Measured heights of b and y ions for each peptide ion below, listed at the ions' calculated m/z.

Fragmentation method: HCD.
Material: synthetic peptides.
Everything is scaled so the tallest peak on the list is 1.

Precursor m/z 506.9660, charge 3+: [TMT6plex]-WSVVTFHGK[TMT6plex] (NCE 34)
285.68 ... 0.56 y3²⁺
359.22 ... 0.07 y4²⁺
376.28 ... 0.13 y1
409.74 ... 0.03 y5²⁺
416.25 ... 0.08 b1
433.30 ... 1.00 y2
459.27 ... 0.01 y6²⁺
503.28 ... 0.23 b2
543.80 ... 0.01 b7²⁺
552.32 ... 0.02 y8²⁺
570.36 ... 0.34 y3
602.35 ... 0.43 b3
701.42 ... 0.32 b4
717.42 ... 0.10 y4
802.47 ... 0.31 b5
818.47 ... 0.07 y5
917.54 ... 0.02 y6
949.53 ... 0.09 b6

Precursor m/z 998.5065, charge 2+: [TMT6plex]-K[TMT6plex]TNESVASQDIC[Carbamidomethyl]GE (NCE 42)
148.06 ... 0.17 y1
205.08 ... 0.14 y2
365.11 ... 0.49 y3
587.43 ... 0.74 b1
594.85 ... 1.00 b7²⁺
638.37 ... 0.31 b8²⁺
688.48 ... 0.14 b2
702.40 ... 0.20 b9²⁺
759.91 ... 0.63 b10²⁺
802.52 ... 0.40 b3
931.56 ... 0.60 b4
1018.59 ... 0.71 b5
1117.66 ... 0.37 b6
1188.70 ... 0.17 b7
1518.82 ... 0.11 b10

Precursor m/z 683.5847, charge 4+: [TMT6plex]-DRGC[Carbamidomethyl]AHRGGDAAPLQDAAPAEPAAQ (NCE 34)
147.08 ... 0.35 y1
218.11 ... 0.28 y2
289.15 ... 0.03 y3
345.20 ... 0.02 b1
386.20 ... 0.38 y4
395.20 ... 0.04 b5²⁺
437.88 ... 0.05 b10³⁺
485.24 ... 0.12 b12³⁺
517.59 ... 0.12 b13³⁺
541.78 ... 0.01 b7²⁺
555.28 ... 0.12 b14³⁺
597.97 ... 0.14 b15³⁺
636.31 ... 1.00 b16³⁺
656.31 ... 0.22 b10²⁺
659.99 ... 0.35 b17³⁺
683.34 ... 0.09 y7
683.67 ... 0.17 b18³⁺
691.83 ... 0.04 b11²⁺
718.35 ... 0.01 b4
727.35 ... 0.20 b12²⁺
739.70 ... 0.01 b20³⁺
782.71 ... 0.02 b21³⁺
832.42 ... 0.11 b14²⁺
896.45 ... 0.04 b15²⁺
953.96 ... 0.19 b16²⁺
989.48 ... 0.08 b17²⁺
1025.00 ... 0.20 b18²⁺
1109.04 ... 0.01 b20²⁺
1173.56 ... 0.03 b21²⁺

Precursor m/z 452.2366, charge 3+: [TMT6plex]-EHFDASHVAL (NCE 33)
132.10 ... 0.39 y1
203.14 ... 0.39 y2
248.64 ... 0.27 b2²⁺
302.21 ... 0.02 y3
322.17 ... 0.09 b3²⁺
359.21 ... 0.42 b1
379.69 ... 0.52 b4²⁺
415.21 ... 0.47 b5²⁺
439.27 ... 0.04 y4
458.72 ... 0.42 b6²⁺
496.27 ... 0.83 b2
527.25 ... 1.00 b7²⁺
576.79 ... 0.05 b8²⁺
597.34 ... 0.04 y6
612.30 ... 0.03 b9²⁺
643.34 ... 0.06 b3
712.36 ... 0.07 y7
758.37 ... 0.24 b4
829.40 ... 0.33 b5
916.44 ... 0.86 b6

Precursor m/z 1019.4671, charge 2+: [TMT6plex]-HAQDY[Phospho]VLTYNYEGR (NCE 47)
175.12 ... 0.52 y1
232.14 ... 0.76 y2
361.18 ... 0.12 y3
367.23 ... 1.00 b1
438.27 ... 0.35 b2
524.25 ... 0.15 y4
566.32 ... 0.17 b3
638.29 ... 0.12 y5
681.35 ... 0.50 b4
801.35 ... 0.09 y6
902.40 ... 0.07 y7
924.38 ... 0.13 b5
1015.48 ... 0.07 y8
1023.45 ... 0.06 b6
1114.55 ... 0.03 y9

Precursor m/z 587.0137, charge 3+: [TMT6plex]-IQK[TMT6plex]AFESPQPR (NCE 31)
584.32 ... 0.67 y5
588.36 ... 0.67 b6²⁺
631.88 ... 0.67 b7²⁺
708.89 ... 0.67 y10²⁺
744.43 ... 1.00 b9²⁺

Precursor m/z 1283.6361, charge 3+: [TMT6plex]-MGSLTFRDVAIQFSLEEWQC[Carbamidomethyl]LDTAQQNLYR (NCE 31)
175.12 ... 0.10 y1
451.27 ... 0.09 y3
565.31 ... 0.12 y4
569.30 ... 0.18 b8²⁺
654.35 ... 0.06 b10²⁺
693.37 ... 0.09 y5
710.89 ... 0.09 b11²⁺
774.92 ... 0.15 b12²⁺
821.43 ... 0.14 y6
848.46 ... 0.16 b13²⁺
891.97 ... 0.26 b14²⁺
892.46 ... 0.16 y7
948.52 ... 0.23 b15²⁺
993.51 ... 0.53 y8
1013.04 ... 0.46 b16²⁺
1077.56 ... 1.00 b17²⁺
1108.54 ... 0.35 y9
1170.60 ... 0.33 b18²⁺
1221.62 ... 0.25 y10
1234.63 ... 0.42 b19²⁺
1236.66 ... 0.10 b9
1307.70 ... 0.09 b10
1314.64 ... 0.18 b20²⁺
1371.19 ... 0.19 b21²⁺
1381.65 ... 0.46 y11
1420.78 ... 0.11 b11
1428.70 ... 0.54 b22²⁺
1509.71 ... 0.21 y12
1578.77 ... 0.10 b25²⁺
1695.79 ... 0.28 y13
1824.83 ... 0.12 y14

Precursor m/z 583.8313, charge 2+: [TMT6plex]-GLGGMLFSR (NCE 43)
175.12 ... 0.50 y1
262.15 ... 0.09 y2
287.19 ... 0.23 b1
400.28 ... 0.10 b2
409.22 ... 0.07 y3
457.30 ... 0.10 b3
514.32 ... 0.58 b4
522.30 ... 0.04 y4
645.36 ... 1.00 b5
710.37 ... 0.04 y6
758.44 ... 0.45 b6
767.39 ... 0.17 y7
880.47 ... 0.07 y8
905.51 ... 0.08 b7

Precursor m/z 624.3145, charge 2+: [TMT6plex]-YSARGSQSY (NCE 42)
182.08 ... 0.92 y1
269.11 ... 0.45 y2
354.21 ... 0.38 b4²⁺
382.72 ... 0.12 b5²⁺
393.23 ... 0.62 b1
397.17 ... 0.08 y3
426.23 ... 0.15 b6²⁺
480.27 ... 0.91 b2
490.26 ... 0.38 b7²⁺
533.78 ... 0.34 b8²⁺
551.30 ... 0.94 b3
697.33 ... 0.14 y6
768.36 ... 0.26 y7
851.46 ... 0.29 b6
855.40 ... 1.00 y8

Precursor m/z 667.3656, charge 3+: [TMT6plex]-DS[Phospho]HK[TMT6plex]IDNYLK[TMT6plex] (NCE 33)
345.20 ... 0.83 b1
376.28 ... 0.42 y1
489.36 ... 0.28 y2
503.76 ... 0.39 b4²⁺
512.20 ... 0.19 b2
560.30 ... 0.25 b5²⁺
617.82 ... 0.85 b6²⁺
652.42 ... 0.19 y3
674.84 ... 0.13 b7²⁺
676.42 ... 0.35 y7²⁺
744.95 ... 1.00 y8²⁺
756.37 ... 0.10 b8²⁺
766.47 ... 0.96 y4
812.91 ... 0.05 b9²⁺
828.45 ... 0.27 y9²⁺
881.49 ... 0.34 y5
994.58 ... 0.20 y6

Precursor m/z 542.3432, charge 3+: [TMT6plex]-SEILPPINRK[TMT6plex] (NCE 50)
317.20 ... 0.16 b1
376.28 ... 0.20 y1
428.78 ... 0.03 y5²⁺
446.24 ... 1.00 b2
477.31 ... 0.04 y6²⁺
559.33 ... 0.59 b3
646.42 ... 0.02 y3
672.41 ... 0.30 b4
856.56 ... 0.06 y5
953.61 ... 0.13 y6
1066.69 ... 0.02 y7

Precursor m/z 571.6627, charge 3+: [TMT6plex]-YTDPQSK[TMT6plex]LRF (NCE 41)
166.09 ... 0.02 y1
322.19 ... 0.02 y2
393.23 ... 0.10 b1
435.27 ... 0.02 y3
494.28 ... 0.10 b2
504.31 ... 0.02 y6²⁺
552.84 ... 0.78 y7²⁺
609.31 ... 1.00 b3
639.86 ... 0.02 b7²⁺
660.88 ... 0.01 y9²⁺
696.40 ... 0.01 b8²⁺
834.42 ... 0.02 b5
879.56 ... 0.03 y5
1007.62 ... 0.02 y6
1104.67 ... 0.05 y7